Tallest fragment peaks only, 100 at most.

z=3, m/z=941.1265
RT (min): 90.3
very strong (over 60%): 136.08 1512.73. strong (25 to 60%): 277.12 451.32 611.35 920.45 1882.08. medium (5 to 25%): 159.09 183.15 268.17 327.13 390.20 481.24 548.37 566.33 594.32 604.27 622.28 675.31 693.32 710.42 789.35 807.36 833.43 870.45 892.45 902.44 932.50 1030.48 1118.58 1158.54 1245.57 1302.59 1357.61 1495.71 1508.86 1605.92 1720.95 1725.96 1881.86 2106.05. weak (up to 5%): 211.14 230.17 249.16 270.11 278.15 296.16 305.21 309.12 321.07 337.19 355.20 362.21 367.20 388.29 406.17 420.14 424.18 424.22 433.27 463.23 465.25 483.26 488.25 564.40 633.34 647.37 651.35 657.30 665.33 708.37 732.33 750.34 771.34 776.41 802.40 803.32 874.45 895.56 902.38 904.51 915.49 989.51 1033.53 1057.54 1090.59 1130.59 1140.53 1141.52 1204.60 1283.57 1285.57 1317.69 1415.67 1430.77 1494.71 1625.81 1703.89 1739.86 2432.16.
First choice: (ac)-AYIPDGGPPTAGGIPLGSQC(cam)C(cam)VC(cam)K(tmtpro)
ID confidence: 99%
Chemical formula: C115[13C]7H194N30[15N]2O38S3
Calculated monoisotopic mass: 2820.3569 Da
Precursor mass error: +0.3 ppm
Explained intensity: 60%
Bond coverage: 15 of 23
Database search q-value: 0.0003
Residues whose order the peaks leave open: A1-Y2, P4-G7, P8-A11
Identified fragments:
Imm-Y	136.08
y10	1512.73
y2	611.35
b2	277.12
y1	451.32
y5	1030.48
y3	710.42
y4	870.45
y8	1302.59
y17	2106.05
y2-NH3	594.32
internal PDGG	327.13
y6	1158.54
b3	390.20
internal PPTAGG	481.24
y7	1245.57
internal IP-CO	183.15
y10-NH3	1495.71
internal GIP	268.17
internal PPT-H2O	278.15
internal PLGSQ	483.26
a3	362.21
y10-H2O	1494.71
intact tag	305.21
internal PPTA	367.20
internal PDGGP	424.18
internal PPT	296.16
y21	2432.16
y13	1739.86
internal IP	211.14
internal PDG	270.11
y9	1415.67
y6-NH3	1141.52
y11	1625.81
internal C(cam)C(cam)	321.07
internal PLGS	355.20
y8-NH3	1285.57
internal PPTAG	424.22
internal C(cam)C(cam)V	420.14

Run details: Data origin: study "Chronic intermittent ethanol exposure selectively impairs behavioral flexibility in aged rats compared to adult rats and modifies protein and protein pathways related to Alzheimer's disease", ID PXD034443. The sample under study is from Rattus norvegicus. The sample: material: hippocampus; time: young adult (8 weeks old at start); tmt mix: ethanol gavage and water gavage rats; fraction: 21. The sample was digested using trypsin. Mass spectrometer: Q Exactive HF.